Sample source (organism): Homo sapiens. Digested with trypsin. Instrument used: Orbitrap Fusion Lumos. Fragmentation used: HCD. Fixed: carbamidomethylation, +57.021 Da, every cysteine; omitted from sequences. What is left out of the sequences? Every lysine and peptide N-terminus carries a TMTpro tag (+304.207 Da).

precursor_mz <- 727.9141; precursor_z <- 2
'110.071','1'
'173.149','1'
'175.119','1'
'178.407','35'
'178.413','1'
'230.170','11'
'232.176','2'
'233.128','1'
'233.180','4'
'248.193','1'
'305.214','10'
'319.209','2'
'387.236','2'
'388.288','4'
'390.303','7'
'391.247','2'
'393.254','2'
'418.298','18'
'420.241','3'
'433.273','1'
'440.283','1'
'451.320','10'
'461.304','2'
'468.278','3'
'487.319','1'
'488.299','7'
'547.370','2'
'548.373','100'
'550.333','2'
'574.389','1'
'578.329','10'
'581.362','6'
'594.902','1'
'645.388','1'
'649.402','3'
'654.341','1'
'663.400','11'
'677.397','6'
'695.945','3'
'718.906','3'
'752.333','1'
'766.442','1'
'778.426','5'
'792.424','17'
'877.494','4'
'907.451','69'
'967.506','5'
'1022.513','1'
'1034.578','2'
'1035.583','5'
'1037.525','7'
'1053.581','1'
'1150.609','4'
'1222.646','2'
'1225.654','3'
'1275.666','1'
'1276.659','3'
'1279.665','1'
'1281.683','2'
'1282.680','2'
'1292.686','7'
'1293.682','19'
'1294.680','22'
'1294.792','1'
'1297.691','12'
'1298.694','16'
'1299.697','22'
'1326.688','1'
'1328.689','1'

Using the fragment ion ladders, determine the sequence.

Precursor record: m/z 727.9141 | charge 2+ | neutral mass 1453.814 Da.

For the y series, read from the C-terminus and start from water plus a proton (19.018):
y1 451.320: +432.302 = K(+304.21)
y2 548.373: +97.053 = P
y3 663.400: +115.027 = D
y4 778.426: +115.026 = D
y5 877.494: +99.068 = V
y6 1037.525: +160.031 = C(+57.02)
Spacing between the final y ion and MH+: 417.30 = L/I with the terminal +304.21

b series (read from the N-terminus; start 1.007, a proton):
b1 418.298: +417.291 = L/I with the terminal +304.21
b2 578.329: +160.031 = C(+57.02)
b3 677.397: +99.068 = V
b4 792.424: +115.027 = D
b5 907.451: +115.027 = D
From the end of the b ladder to the whole peptide (MH+, less water): 529.36 = a mass that would fit K(+304.21) + P

The spectrum is assigned to LCVDDPK, calculated mass 1453.810 Da. The steps do not tell L from I, so the letters chosen there are not shown by the ladders.

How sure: firm
Peak identities:
y2+ 548.373
b5+ 907.451
b1+ 418.298
b4+ 792.424
y3+ 663.400
b2+ 578.329
intact tag 305.214
y1+ 451.320
y6+ 1037.525
a1+ 390.303
b3+ 677.397
y4+ 778.426
y5+ 877.494
a3+ 649.402
parent-H2O++ 718.906
a2+ 550.333
y3-H2O+ 645.388